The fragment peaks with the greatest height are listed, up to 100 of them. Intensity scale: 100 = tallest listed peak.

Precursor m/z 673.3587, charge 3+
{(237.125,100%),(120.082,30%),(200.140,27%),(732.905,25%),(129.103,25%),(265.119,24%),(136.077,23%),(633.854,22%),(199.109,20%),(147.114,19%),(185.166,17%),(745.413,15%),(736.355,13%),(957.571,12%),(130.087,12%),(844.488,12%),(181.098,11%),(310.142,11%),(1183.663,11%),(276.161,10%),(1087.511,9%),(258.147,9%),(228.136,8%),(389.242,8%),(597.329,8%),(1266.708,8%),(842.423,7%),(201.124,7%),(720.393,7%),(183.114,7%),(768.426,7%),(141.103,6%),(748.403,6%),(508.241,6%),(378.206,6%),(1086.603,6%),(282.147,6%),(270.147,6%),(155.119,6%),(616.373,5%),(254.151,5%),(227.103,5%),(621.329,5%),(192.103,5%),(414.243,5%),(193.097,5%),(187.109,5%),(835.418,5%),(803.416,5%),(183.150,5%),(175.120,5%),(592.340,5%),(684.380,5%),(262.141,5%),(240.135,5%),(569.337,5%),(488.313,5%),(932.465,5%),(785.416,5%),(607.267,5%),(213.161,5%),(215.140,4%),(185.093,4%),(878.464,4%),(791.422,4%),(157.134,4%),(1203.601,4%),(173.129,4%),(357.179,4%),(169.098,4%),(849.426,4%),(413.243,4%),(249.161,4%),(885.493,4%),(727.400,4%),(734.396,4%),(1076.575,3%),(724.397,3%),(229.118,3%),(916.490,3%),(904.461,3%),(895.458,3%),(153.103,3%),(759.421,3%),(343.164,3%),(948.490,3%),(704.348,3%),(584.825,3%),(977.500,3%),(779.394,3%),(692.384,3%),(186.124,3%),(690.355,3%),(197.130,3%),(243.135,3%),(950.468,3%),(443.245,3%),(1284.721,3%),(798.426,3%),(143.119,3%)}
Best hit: TYIAPM(+57.02)TPELVEQVIEK
Confidence: likely, 75%
Next best: none of these (unlikely, 25%)
Precursor neutral mass: 2017.054 Da
Peak annotations:
147.114  y1
276.161  y2
389.242  y3
488.313  y4
616.373  y5
745.413  y6
844.488  y7
957.571  y8
1086.603  y9
1183.663  y10
592.340  y10^2
1284.721  y11
785.416  y13^2
265.119  b2
378.206  b3
835.418  b7
932.465  b8
129.103  y1-H2O
130.087  y1-NH3
258.147  y2-H2O
727.400  y6-H2O
1266.708  y11-H2O
633.854  y11-H2O^2
237.125  a2
357.179  internal VEQ
136.077  imm(Y)

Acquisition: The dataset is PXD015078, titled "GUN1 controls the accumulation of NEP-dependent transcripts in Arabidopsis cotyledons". organism=Arabidopsis thaliana. Protein cleavage by trypsin. The mass spectrometer was Q Exactive.